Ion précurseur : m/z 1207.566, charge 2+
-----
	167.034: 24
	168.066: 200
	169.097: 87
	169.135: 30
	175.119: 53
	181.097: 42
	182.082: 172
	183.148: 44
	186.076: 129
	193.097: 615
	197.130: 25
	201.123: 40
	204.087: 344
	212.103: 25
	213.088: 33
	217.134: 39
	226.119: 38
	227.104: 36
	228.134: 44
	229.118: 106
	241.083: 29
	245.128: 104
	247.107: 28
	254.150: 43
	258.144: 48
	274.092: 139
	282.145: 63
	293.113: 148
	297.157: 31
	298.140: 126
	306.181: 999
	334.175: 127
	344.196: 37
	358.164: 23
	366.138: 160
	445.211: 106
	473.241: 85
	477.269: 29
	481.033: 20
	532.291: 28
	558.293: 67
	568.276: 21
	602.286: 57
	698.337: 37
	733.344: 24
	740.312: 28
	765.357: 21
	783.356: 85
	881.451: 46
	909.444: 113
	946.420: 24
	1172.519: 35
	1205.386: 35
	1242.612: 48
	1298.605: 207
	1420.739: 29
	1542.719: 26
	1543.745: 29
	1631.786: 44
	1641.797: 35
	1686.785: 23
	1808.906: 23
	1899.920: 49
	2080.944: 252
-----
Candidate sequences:
1. [Carbamidomethyl]-YLPAEFLVDHPEYPFVEEY - 0.40
2. anything else - 0.60
Peak annotations: internal-PA = 169.097; y1 = 182.082; a1 = 193.097; internal-VE-CO = 201.123; internal-PF-CO = 217.134; internal-PE = 227.104; internal-VE = 229.118; internal-PF = 245.128; y2-H2O = 293.113; internal-PAE = 298.140; a2 = 306.181; b2 = 334.175; internal-PFV = 344.196; internal-VEE = 358.164; internal-PAEF = 445.211; internal-PFVE = 473.241; internal-PAEFL = 558.293; internal-PFVEE = 602.286; y6-H2O = 765.357; y6 = 783.356; y7 = 946.420; y9 = 1172.519; b10 = 1242.612; b13 = 1631.786; y17 = 2080.944

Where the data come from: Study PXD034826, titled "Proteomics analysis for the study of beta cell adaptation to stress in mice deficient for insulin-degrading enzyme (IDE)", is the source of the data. Sample organism: Mus musculus. Sample details: strain: NOD; material: pancreatic islets. The protease here was trypsin. Instrument used: timsTOF. Multiply charged fragments may be listed at their singly charged m/z, since the data were charge-deconvoluted.